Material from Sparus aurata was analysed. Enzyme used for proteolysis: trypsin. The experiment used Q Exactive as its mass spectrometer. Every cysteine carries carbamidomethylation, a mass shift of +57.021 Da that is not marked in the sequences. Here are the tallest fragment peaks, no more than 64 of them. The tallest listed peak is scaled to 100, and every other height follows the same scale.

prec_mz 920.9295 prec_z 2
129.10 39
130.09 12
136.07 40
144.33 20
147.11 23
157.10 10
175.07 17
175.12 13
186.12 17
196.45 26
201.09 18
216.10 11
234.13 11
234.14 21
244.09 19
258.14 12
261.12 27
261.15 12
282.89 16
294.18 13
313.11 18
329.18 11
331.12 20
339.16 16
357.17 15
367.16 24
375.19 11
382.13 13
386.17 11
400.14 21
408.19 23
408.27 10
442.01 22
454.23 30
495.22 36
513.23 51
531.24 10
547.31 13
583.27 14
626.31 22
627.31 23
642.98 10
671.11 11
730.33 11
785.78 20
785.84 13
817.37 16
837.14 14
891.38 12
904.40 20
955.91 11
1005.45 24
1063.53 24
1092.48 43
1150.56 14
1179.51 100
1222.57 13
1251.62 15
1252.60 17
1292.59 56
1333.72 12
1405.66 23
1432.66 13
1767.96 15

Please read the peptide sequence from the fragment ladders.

The precursor's neutral mass is 1839.844 Da, given m/z 920.9295 and charge 2+.

Start at 19.018 (water plus a proton) and follow the y series from the C-terminus:
y1 147.11: +128.09 = K
y2 234.14: +87.03 = S
y4 454.23: +220.09 = a gap that could be G + Y
y5 583.27: +129.04 = E
y6 730.33: +147.06 = F
y7 817.37: +87.04 = S
y8 904.40: +87.03 = S
y9 1005.45: +101.05 = T
y10 1092.48: +87.03 = S
y11 1179.51: +87.03 = S
y12 1292.59: +113.08 = L/I
y13 1405.66: +113.07 = L/I
From: last y ion; to: whole peptide (MH+); difference: 435.19 = unidentified residues

From these steps alone: <435.19>LLSSTSSFE<220.09>SK. Leu and Ile weigh the same, so both are written L.

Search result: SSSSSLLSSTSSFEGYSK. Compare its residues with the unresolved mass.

SSSSS accounts for the 435.19 gap (calc. 435.160).
GY accounts for the 220.09 gap (calc. 220.085).
The whole peptide comes to 1839.837 Da, against 1839.844 measured.

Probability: 99%
Matched peaks:
- y1-H2O, 129.10
- y1-NH3, 130.09
- imm(Y), 136.07
- y1, 147.11
- b2, 175.07
- y2, 234.14
- b3-H2O, 244.09
- b4-H2O, 331.12
- int(SSSL), 375.19
- y4, 454.23
- b6-H2O, 531.24
- y5, 583.27
- y6, 730.33
- y7, 817.37
- y8, 904.40
- y9, 1005.45
- y10, 1092.48
- y11, 1179.51
- y12, 1292.59
- y13, 1405.66